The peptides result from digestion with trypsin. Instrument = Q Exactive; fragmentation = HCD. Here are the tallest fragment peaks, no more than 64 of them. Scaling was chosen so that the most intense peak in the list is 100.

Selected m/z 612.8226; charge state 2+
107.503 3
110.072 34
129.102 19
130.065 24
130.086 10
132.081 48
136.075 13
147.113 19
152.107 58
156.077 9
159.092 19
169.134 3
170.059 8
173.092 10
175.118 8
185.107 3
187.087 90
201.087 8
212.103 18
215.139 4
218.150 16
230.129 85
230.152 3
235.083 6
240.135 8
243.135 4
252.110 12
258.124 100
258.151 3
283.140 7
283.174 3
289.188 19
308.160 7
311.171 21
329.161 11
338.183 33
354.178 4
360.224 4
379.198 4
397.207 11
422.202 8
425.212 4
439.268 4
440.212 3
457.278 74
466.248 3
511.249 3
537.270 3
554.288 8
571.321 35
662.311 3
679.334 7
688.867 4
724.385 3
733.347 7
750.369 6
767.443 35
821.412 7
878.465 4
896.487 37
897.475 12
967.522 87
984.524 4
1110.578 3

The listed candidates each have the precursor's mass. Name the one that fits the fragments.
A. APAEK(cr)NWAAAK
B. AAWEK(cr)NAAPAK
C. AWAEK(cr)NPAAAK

Result: C, AWAEK(cr)NPAAAK. Matched b and y fragment ions: 6 for A, 7 for B and 11 for C.

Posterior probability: 0.99
What each peak is: b2 258.12, y9 967.52, a2 230.13, y5 457.28, y8 896.49, y6 571.32, y7 767.44, int. K(cr)N 311.17, y3 289.19, y1-H2O 129.10, Imm-W 159.09, y1 147.11, int. NP 212.10, y2 218.15, b3 329.16, int. AEK(cr) 397.21, int. AE-CO 173.09, y1-NH3 130.09, int. PAA 240.14, int. AE 201.09, int. EK(cr)N-H2O 422.20, int. NPA 283.14, int. NPAA 354.18, int. AEK(cr)-H2O 379.20, y4 360.22, int. AEK(cr)N 511.25, int. EK(cr)NP 537.27, int. K(cr)N-CO 283.17, int. EK(cr)N 440.21